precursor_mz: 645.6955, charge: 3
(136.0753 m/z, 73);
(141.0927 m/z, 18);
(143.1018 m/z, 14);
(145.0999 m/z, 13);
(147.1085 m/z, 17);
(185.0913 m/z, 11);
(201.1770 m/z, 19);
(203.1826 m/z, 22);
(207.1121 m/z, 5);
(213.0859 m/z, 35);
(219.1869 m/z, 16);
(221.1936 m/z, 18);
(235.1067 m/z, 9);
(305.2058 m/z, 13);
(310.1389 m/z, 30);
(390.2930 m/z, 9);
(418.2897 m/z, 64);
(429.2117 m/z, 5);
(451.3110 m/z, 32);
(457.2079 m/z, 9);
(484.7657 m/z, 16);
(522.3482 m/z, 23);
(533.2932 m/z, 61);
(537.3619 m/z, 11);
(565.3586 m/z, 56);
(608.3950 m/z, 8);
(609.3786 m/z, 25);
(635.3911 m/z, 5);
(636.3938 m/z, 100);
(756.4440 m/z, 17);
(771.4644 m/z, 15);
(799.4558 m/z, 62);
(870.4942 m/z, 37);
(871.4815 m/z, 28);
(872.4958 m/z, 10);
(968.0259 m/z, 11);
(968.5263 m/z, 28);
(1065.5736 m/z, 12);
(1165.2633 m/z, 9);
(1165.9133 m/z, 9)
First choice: [+304.2054]-LFAYAPPDFSAK[+304.2054]
Confidence: confident
Also possible: n/a
Mods: an iTRAQ 8-plex tag on the N-terminus and an iTRAQ 8-plex tag on K12
Chemical formula: C79[13C]14H139N19[15N]2O23
Error: -6.0 ppm
Share of listed intensity explained: 76%
Cleavages seen: 11 of 11
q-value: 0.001
Measured neutral mass: 1934.065 Da
What each peak is: 136.08 = immonium Y; 185.09 = internal PD-CO; 207.11 = internal AY-CO; 213.09 = internal PD; 235.11 = internal AY; 390.29 = a1; 418.29 = b1; 451.31 = y1; 484.77 = y6++; 522.35 = y2; 533.29 = y7++; 537.36 = a2; 565.36 = b2; 608.40 = a3; 609.38 = y3; 636.39 = b3; 756.44 = y4; 771.46 = a4; 799.46 = b4; 870.49 = b5; 871.48 = y5; 968.53 = y6; 1065.57 = y7

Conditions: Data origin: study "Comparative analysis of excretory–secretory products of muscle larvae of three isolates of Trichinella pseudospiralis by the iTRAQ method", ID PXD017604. The biological material was derived from Trichinella pseudospiralis. Sample details: material: excretory-secretory products of muscle larvae; time: muscle larva stage; isolates mixed: USA, Australia, Russia (2 channels each). The proteins were cleaved with trypsin. Acquired on Q Exactive.